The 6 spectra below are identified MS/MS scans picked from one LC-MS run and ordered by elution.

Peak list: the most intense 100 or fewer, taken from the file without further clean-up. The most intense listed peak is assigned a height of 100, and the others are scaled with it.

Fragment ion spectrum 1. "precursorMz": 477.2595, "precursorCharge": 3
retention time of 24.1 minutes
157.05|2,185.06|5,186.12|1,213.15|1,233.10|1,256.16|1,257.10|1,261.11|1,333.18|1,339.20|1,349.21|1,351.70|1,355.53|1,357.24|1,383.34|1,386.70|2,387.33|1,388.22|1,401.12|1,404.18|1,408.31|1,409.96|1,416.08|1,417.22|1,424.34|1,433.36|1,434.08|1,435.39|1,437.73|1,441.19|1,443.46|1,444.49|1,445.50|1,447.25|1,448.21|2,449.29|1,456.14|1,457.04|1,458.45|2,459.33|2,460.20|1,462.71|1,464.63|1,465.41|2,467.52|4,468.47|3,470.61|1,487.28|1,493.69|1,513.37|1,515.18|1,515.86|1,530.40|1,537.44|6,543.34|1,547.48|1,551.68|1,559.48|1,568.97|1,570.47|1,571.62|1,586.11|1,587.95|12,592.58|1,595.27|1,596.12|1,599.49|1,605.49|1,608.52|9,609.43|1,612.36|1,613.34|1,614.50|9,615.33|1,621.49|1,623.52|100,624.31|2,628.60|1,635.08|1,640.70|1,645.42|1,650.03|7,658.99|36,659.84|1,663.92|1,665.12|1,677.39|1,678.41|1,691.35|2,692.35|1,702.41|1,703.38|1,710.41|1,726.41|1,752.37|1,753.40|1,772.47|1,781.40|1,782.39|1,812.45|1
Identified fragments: 157.05 -> a_2+; 185.06 -> b_2+; 459.33 -> b_10++; 587.95 -> y_11++; 614.50 -> y_12-H2O++; 623.52 -> y_12++; 650.03 -> y_13-H2O++; 658.99 -> y_13++
Match: IAATSVDGSDRPLK - very likely, 90%
PTMs: none; Mass error: -0.4 ppm; Residues whose order the peaks leave open: T4-D10, R11-K14

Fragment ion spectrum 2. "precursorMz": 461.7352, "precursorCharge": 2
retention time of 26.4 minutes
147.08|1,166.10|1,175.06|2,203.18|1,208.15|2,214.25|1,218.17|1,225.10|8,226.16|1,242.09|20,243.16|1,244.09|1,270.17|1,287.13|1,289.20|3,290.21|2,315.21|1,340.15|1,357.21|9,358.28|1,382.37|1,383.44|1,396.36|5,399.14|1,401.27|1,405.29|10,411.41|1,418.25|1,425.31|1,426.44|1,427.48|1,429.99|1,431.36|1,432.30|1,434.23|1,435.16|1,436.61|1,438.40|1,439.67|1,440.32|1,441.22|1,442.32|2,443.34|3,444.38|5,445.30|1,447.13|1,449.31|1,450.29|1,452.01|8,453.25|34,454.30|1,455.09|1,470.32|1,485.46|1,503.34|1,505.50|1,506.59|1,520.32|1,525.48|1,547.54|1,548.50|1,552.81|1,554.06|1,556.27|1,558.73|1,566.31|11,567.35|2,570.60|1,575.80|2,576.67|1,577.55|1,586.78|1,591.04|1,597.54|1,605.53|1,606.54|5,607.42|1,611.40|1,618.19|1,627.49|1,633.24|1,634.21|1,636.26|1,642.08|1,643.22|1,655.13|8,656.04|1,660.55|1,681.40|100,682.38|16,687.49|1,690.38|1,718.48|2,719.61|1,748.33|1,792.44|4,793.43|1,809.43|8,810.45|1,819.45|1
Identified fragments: 225.10 -> b_2-NH3+; 242.09 -> b_2+; 290.21 -> y_2+; 357.21 -> b_3+; 358.28 -> b_3+ iso1; 396.36 -> y_6-H2O++; 405.29 -> y_6++; 566.31 -> y_4+; 567.35 -> y_4+ iso1; 681.40 -> y_5+; 682.38 -> y_5+ iso1; 792.44 -> y_6-NH3+; 793.43 -> y_6-NH3+ iso1; 809.43 -> y_6+; 810.45 -> y_6+ iso1
Match: IQDLYDR - near certain, 99%
PTMs: none; Mass error: +0.3 ppm; Residues whose order the peaks leave open: L4-Y5, D6-R7

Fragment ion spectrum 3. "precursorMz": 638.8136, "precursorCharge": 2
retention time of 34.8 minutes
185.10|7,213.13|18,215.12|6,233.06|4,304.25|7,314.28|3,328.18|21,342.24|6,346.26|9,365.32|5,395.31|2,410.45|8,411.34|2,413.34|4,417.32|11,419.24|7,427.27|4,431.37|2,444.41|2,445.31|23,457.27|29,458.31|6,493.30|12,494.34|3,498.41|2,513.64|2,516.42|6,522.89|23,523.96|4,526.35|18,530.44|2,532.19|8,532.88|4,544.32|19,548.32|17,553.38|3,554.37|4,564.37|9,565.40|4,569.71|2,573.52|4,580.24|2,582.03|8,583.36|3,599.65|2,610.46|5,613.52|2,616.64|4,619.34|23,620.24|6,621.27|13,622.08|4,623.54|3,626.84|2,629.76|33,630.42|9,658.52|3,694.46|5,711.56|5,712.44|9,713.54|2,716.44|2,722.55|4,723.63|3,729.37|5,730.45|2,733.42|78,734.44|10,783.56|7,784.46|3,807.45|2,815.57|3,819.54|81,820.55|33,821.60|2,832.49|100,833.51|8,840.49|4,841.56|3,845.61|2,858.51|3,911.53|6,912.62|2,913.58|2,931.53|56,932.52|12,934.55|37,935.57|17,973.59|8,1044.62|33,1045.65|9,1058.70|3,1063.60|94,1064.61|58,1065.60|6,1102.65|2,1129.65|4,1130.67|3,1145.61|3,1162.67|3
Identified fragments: 215.12 -> b_2-H2O+; 304.25 -> y_2+; 328.18 -> b_3-H2O+; 346.26 -> b_3+; 417.32 -> a_4+; 419.24 -> y_3+; 427.27 -> b_4-H2O+; 445.31 -> b_4+; 457.27 -> y_8-H2O++; 516.42 -> a_5+; 522.89 -> y_9++; 526.35 -> b_5-H2O+; 544.32 -> b_5+; 548.32 -> y_4+; 564.37 -> y_10-H2O++; 619.34 -> y_5+; 620.24 -> y_5+ iso1; 629.76 -> parent-H2O++; 658.52 -> b_6+; 711.56 -> b_7-H2O+; 712.44 -> b_7-NH3+; 713.54 -> b_7-NH3+ iso1; 716.44 -> y_6-NH3+; 733.42 -> y_6+; 734.44 -> y_6+ iso1; 832.49 -> y_7+; 833.51 -> y_7+ iso1; 840.49 -> b_8-H2O+; 858.51 -> b_8+; 931.53 -> y_8+; 932.52 -> y_8+ iso1; 973.59 -> b_9+; 1044.62 -> y_9+; 1045.65 -> y_9+ iso1; 1102.65 -> b_10+; 1145.61 -> y_10+
Match: MTIVVNAEDER - near certain, 99%
PTMs: none; Mass error: -0.2 ppm; Residues whose order the peaks leave open: none

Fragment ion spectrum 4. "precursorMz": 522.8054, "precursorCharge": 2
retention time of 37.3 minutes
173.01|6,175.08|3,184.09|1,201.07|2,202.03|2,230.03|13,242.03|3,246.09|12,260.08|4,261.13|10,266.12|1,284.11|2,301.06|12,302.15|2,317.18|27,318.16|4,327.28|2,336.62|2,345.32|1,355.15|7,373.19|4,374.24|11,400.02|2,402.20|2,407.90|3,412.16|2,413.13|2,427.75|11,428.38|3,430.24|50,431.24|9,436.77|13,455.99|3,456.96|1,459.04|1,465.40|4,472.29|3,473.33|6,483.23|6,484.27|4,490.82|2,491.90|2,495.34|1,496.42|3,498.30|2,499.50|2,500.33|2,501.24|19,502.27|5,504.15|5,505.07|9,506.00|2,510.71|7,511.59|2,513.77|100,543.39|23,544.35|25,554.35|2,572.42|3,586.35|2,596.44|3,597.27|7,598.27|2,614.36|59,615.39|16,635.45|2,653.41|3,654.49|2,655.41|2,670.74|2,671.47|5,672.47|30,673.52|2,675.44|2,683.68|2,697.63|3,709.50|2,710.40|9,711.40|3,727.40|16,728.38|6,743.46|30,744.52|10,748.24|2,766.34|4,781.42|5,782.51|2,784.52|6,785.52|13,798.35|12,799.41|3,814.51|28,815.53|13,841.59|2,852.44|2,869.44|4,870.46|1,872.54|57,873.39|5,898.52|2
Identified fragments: 173.01 -> b_2+; 242.03 -> b_3-H2O+; 260.08 -> b_3+; 261.13 -> y_3+; 355.15 -> b_4-H2O+; 373.19 -> b_4+; 374.24 -> y_4+; 427.75 -> y_9-H2O++; 436.77 -> y_9++; 472.29 -> y_10++; 473.33 -> y_5+; 483.23 -> b_5-H2O+; 501.24 -> b_5+; 502.27 -> b_5+ iso1; 513.77 -> parent-H2O++; 544.35 -> y_6+; 554.35 -> b_6-H2O+; 572.42 -> b_6+; 653.41 -> b_7-H2O+; 671.47 -> b_7+; 672.47 -> y_7+; 673.52 -> y_7+ iso1; 784.52 -> b_8+; 785.52 -> y_8+; 872.54 -> y_9+; 873.39 -> y_9+ iso1
Match: TASLQAVIGGK - near certain, 99%
PTMs: none; Mass error: -1.2 ppm; Residues whose order the peaks leave open: G9-K11

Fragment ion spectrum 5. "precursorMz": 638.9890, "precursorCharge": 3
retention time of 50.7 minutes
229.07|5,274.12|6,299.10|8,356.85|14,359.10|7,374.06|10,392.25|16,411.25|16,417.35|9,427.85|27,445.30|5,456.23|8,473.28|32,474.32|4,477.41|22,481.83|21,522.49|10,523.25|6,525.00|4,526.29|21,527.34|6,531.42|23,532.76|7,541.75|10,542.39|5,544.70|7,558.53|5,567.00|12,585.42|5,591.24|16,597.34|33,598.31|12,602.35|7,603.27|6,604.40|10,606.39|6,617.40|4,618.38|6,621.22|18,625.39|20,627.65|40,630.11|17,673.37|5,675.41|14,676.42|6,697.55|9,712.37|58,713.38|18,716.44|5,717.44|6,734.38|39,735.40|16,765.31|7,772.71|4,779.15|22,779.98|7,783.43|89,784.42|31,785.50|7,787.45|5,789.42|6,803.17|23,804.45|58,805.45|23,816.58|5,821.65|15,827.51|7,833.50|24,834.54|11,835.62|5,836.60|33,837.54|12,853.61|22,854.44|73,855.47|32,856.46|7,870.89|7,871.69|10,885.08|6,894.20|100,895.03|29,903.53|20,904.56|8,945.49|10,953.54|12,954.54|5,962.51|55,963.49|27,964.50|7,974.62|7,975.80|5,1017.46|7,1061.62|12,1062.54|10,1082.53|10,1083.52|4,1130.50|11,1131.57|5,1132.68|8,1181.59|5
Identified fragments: 274.12 -> y_2+; 356.85 -> y_6++; 359.10 -> b_3+; 392.25 -> y_7++; 411.25 -> y_3+; 417.35 -> b_7++; 427.85 -> y_8++ or y_12+++; 477.41 -> y_9++; 481.83 -> b_8++; 522.49 -> b_9-H2O++; 526.29 -> y_4+; 527.34 -> y_4+ iso1; 531.42 -> b_9++; 541.75 -> y_10++; 567.00 -> b_10++; 591.24 -> y_11++; 597.34 -> y_5+; 598.31 -> y_5+ iso1; 602.35 -> b_11++; 617.40 -> b_5-H2O+; 618.38 -> b_5-NH3+; 697.55 -> y_13++; 712.37 -> y_6+; 713.38 -> y_6+ iso1; 716.44 -> b_6-H2O+; 717.44 -> b_6-NH3+; 734.38 -> b_6+; 735.40 -> b_6+ iso1; 779.15 -> y_14++; 783.43 -> y_7+; 784.42 -> y_7+ iso1; 821.65 -> b_15++; 833.50 -> b_7+; 834.54 -> b_7+ iso1; 836.60 -> y_15++; 854.44 -> y_8+; 855.47 -> y_8+ iso1; 870.89 -> b_16++; 894.20 -> y_16++; 945.49 -> b_8-NH3+; 953.54 -> y_9+; 954.54 -> y_9+ iso1; 962.51 -> b_8+; 963.49 -> b_8+ iso1; 1061.62 -> b_9+; 1062.54 -> b_9+ iso1; 1082.53 -> y_10+; 1083.52 -> y_10+ iso1; 1132.68 -> b_10+; 1181.59 -> y_11+
Match: KDDYLVVEVAADADHVR - near certain, 99%
PTMs: none; Mass error: -1.6 ppm; Residues whose order the peaks leave open: L5-V6

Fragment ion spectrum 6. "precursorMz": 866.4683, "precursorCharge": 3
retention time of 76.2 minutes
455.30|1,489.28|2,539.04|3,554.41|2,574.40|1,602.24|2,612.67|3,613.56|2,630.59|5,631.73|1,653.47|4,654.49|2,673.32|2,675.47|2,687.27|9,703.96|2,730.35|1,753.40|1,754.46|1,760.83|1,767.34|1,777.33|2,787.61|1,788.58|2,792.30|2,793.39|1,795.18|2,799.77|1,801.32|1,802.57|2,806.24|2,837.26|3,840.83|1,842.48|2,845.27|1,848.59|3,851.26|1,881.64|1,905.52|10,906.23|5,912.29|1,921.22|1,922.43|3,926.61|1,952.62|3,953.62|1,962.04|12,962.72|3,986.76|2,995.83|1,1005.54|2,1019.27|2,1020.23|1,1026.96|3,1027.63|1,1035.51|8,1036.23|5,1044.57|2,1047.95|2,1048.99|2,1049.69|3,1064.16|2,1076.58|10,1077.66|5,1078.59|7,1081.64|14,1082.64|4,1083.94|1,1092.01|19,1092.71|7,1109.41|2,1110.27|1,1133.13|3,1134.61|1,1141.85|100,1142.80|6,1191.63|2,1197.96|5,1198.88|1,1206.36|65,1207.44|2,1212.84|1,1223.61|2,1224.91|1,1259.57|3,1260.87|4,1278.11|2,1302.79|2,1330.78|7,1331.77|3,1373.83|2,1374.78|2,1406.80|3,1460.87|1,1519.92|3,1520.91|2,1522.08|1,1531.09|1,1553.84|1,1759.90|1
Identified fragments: 554.41 -> b_5+; 630.59 -> b_12-H2O++; 653.47 -> b_6+; 654.49 -> b_6+ iso1; 675.47 -> y_6+; 703.96 -> b_13++; 788.58 -> y_7+; 905.52 -> b_17++; 952.62 -> b_9+; 953.62 -> b_9+ iso1; 962.04 -> b_18++; 1035.51 -> b_19++; 1044.57 -> y_10+; 1081.64 -> b_10+; 1082.64 -> b_10+ iso1; 1092.01 -> b_20++; 1141.85 -> b_21++; 1206.36 -> b_22++; 1406.80 -> b_13+
Match: IVDILVNNAEPVEFGQALFLVEPA - very likely, 90%
PTMs: none; Mass error: +1.6 ppm; Residues whose order the peaks leave open: I1-L5, N7-A9, P11-E13, G15-A17, P23-A24

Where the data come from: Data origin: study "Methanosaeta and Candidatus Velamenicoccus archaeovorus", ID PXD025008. Experimental condition: run type: fraction series; organism: Methanosaeta and Candidatus Velamenicoccus archaeovorus (enrichment culture); material: cells; medium: methanogenic medium with limonene as carbon source; extract: 10 000 S pellet (10kS cells); fraction: gel slice 10. Protease for the digest: trypsin. Recorded with CID fragmentation (instrument: LTQ Orbitrap Velos). Expect fragment mass errors of up to 0.5 m/z.